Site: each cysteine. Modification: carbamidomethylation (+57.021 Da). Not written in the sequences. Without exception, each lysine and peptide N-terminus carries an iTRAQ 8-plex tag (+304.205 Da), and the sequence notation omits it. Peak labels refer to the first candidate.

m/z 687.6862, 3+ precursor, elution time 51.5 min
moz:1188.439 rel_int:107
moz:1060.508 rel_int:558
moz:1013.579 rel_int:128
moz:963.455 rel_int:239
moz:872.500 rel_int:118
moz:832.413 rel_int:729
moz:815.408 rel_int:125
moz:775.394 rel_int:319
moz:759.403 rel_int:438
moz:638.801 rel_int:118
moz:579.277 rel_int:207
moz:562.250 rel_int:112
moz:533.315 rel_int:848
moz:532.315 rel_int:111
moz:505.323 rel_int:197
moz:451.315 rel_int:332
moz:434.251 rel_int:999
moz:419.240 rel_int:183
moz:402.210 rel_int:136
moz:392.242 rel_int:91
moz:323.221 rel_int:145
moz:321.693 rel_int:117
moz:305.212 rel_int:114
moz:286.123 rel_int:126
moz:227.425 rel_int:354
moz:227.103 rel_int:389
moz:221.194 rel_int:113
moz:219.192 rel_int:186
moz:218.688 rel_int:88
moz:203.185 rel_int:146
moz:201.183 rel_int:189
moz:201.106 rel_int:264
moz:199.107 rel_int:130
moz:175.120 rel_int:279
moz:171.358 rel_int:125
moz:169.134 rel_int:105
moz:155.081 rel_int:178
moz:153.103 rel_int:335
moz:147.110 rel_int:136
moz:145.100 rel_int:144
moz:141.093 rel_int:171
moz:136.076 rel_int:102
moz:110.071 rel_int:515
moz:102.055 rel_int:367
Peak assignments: y1 = 175.120; y3 = 419.240; y4 = 579.277; y6 = 775.394; y7 = 832.413; y8 = 963.455; y9 = 1060.508; b1 = 434.251; b2 = 533.315; b5 = 872.500; y3-NH3 = 402.210; y4-NH3 = 562.250; a2 = 505.323; GP internal = 155.081; PE-CO internal = 199.107; PE internal = 227.103; PMG internal = 286.123; immonium E = 102.055; cleaved tag = 305.212
Candidate: EVPELEPMGPVCPFR (almost certain)
PTMs: only the fixed ones
Calculated mass: 2060.0378 Da
Precursor error: -0.5 ppm
Matched intensity: 57%
Observed mass: 2060.037 Da
Cleavage: one end was not made by the enzyme
Stretches of unproven order: P3-L5, P10-V11, P13-F14

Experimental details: The material is from Capra hircus. Experimental condition: strain: Anhui white goat; material: ovary; itraq mix: prepubertal and pubertal ovaries. The digesting enzyme was trypsin. The measurements were made on Q Exactive HF.